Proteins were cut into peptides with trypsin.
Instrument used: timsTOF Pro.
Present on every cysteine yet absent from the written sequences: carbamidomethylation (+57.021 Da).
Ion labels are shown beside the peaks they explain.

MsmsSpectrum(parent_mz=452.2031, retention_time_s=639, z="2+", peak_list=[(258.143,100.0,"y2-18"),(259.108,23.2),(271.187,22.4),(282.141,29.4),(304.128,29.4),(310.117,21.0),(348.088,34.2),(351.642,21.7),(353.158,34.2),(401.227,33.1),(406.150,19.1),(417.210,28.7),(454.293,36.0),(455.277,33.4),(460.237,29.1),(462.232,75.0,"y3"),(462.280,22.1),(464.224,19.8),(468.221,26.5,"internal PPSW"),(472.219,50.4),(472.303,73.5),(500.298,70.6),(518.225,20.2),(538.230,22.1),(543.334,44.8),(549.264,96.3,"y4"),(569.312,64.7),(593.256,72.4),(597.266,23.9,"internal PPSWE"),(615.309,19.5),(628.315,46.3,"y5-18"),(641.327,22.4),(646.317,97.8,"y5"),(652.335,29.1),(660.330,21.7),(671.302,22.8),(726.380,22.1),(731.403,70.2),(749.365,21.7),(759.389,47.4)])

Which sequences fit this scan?
CPPSWEK
How sure: very likely